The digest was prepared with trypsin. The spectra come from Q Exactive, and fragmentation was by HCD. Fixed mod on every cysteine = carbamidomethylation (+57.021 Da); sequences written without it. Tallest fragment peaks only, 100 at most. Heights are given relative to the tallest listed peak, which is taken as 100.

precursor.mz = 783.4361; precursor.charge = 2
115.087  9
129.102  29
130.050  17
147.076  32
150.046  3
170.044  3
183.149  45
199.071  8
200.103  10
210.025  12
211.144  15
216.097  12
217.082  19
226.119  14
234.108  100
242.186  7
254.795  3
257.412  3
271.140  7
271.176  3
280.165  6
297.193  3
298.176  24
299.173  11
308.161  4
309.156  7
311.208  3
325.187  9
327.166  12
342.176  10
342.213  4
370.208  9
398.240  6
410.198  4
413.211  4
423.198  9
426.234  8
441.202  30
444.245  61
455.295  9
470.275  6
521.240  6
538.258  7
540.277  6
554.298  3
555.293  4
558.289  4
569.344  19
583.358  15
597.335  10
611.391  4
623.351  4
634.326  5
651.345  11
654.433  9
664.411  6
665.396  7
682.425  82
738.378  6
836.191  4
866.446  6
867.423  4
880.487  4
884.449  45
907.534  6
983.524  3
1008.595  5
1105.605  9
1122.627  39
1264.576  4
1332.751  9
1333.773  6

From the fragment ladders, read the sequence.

A precursor at m/z 783.4361 with charge 2+ means a neutral mass of 1564.858 Da.

y series from the C-terminal end, starting value H2O + H+ (19.018):
y1 147.076: +128.058 = Q
y2 234.108: +87.032 = S
y4 444.245: +210.137 = possibly L/I + P (order not shown)
y5 558.289: +114.044 = N
y(n) 884.449: +326.160 = a gap that this step does not resolve
y(n) 983.524: +99.075 = V
From the last y ion to the whole peptide (MH+): 582.34 = a gap that this step does not resolve

Take a proton (1.007) as the start and read the b series from the N-terminus:
b2 242.186: +241.179 = possibly K + L/I (order not shown)
b(n) 455.295: +213.109 = possibly G + R, or N + V (order not shown)
b(n) 583.358: +128.063 = Q
b(n) 682.425: +99.067 = V
b(n) 907.534: +225.109 = possibly P + Q (order not shown)
b(n) 1008.595: +101.061 = T
b(n) 1122.627: +114.032 = N
b(n) 1332.751: +210.124 = possibly L/I + P (order not shown)
Gap from the last b ion to MH+ - H2O: 215.10 = possibly N + T, or Q + S (order not shown)

These singly charged ions give only part of the sequence: <gap 241.179><gap 213.109>QV<gap 225.109>TN<gap 210.124>SQ.

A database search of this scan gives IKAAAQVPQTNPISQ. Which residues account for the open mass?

IK weighs 241.179, for the gap of 241.179.
AAA weighs 213.111, for the gap of 213.109.
PQ weighs 225.111, for the gap of 225.109.
PI weighs 210.137, for the gap of 210.124.
Its calculated mass is 1564.857 Da, and the precursor gives 1564.858.

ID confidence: 99%
Annotation: y1 at 147.08 | y2 at 234.11 | y4 at 444.25 | y5 at 558.29 | y8 at 884.45 | y9 at 983.52 | b2 at 242.19 | b5 at 455.30 | b6 at 583.36 | b7 at 682.43 | b9 at 907.53 | b10 at 1008.60 | b11 at 1122.63 | b13 at 1332.75 | y1-NH3 at 130.05 | y2-H2O at 216.10 | y2-NH3 at 217.08 | y4-H2O at 426.23 | y5-H2O at 540.28 | y8-H2O at 866.45 | y8-NH3 at 867.42 | b7-H2O at 664.41 | b7-NH3 at 665.40 | b11-NH3 at 1105.61 | a7 at 654.43 | internal PI-CO at 183.15 | internal AQ at 200.10 | internal PI at 211.14 | internal PQ at 226.12 | internal AAQ at 271.14 | internal KAA at 271.18 | internal PIS-H2O at 280.17 | internal PIS at 298.18 | internal AQV at 299.17 | internal PQT-H2O at 309.16 | internal QVP at 325.19 | internal PQT at 327.17 | internal AAAQ at 342.18 | internal KAAA at 342.21 | internal AAQV at 370.21 | internal PQTNP at 538.26 | internal PQTNPI at 651.35